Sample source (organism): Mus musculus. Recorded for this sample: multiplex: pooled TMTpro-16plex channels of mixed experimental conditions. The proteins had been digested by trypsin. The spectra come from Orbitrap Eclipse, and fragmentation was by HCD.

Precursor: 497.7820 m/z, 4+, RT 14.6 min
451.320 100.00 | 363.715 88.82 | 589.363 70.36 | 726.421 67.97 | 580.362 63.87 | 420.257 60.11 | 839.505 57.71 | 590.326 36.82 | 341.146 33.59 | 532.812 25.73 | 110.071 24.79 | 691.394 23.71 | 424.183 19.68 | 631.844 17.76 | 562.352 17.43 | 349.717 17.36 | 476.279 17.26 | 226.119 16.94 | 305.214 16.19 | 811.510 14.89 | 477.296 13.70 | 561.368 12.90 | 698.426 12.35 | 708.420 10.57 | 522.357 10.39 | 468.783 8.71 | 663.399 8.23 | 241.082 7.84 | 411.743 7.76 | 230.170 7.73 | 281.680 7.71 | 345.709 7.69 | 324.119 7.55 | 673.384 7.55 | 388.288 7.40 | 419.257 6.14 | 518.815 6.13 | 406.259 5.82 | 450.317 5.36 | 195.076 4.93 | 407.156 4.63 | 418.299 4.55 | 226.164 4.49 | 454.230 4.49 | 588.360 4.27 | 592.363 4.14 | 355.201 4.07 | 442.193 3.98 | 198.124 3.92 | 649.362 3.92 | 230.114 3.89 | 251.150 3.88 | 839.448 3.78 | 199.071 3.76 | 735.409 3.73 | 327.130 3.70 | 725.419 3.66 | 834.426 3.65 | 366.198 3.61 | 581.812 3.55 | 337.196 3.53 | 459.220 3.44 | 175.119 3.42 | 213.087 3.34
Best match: (tmtpro)-NGLHLPQDTQEK(tmtpro)
Probability correct: 99%
Modifications: a TMTpro tag on the N-terminus and a TMTpro tag on K12
Formula: C74[13C]14H144N20[15N]4O27
Precursor error: +0.3 ppm
Cleavages seen: 11 of 11
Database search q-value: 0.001
Precursor neutral mass: 1987.099 Da
Order not shown by the fragments: none
Assignments:
451.320 100.00 <y1> | 363.715 88.82 <b4++> | 589.363 70.36 <b3> | 726.421 67.97 <b4> | 580.362 63.87 <y2> | 420.257 60.11 <b5++> | 839.505 57.71 <b5> | 590.326 36.82 <b8++> | 341.146 33.59 <int PQD> | 532.812 25.73 <b7++> | 110.071 24.79 <immonium H> | 691.394 23.71 <y3-NH3> | 424.183 19.68 <?> | 631.844 17.76 <y8++> | 562.352 17.43 <y2-H2O> | 349.717 17.36 <?> | 476.279 17.26 <b2> | 226.119 16.94 <int PQ> | 305.214 16.19 <tag ion> | 811.510 14.89 <a5> | 477.296 13.70 <?> | 561.368 12.90 <a3> | 698.426 12.35 <a4> | 708.420 10.57 <y3> | 522.357 10.39 <?> | 468.783 8.71 <b6++> | 663.399 8.23 <?> | 241.082 7.84 <?> | 411.743 7.76 <b5-NH3++> | 230.170 7.73 <?> | 281.680 7.71 <y2-H2O++> | 345.709 7.69 <y3-H2O++> | 324.119 7.55 <?> | 673.384 7.55 <?> | 388.288 7.40 <?> | 419.257 6.14 <b1> | 518.815 6.13 <?> | 406.259 5.82 <?> | 450.317 5.36 <?> | 195.076 4.93 <?> | 407.156 4.63 <?> | 418.299 4.55 <?> | 226.164 4.49 <y1++> | 454.230 4.49 <int LPQD> | 588.360 4.27 <?> | 592.363 4.14 <?> | 355.201 4.07 <b4-NH3++> | 442.193 3.98 <int PQDT> | 198.124 3.92 <int PQ-CO> | 649.362 3.92 <?> | 230.114 3.89 <int TQ> | 251.150 3.88 <int LH> | 839.448 3.78 <?> | 199.071 3.76 <?> | 735.409 3.73 <?> | 327.130 3.70 <?> | 725.419 3.66 <?> | 834.426 3.65 <?> | 366.198 3.61 <?> | 581.812 3.55 <b8-NH3++> | 337.196 3.53 <?> | 459.220 3.44 <?> | 175.119 3.42 <?> | 213.087 3.34 <?>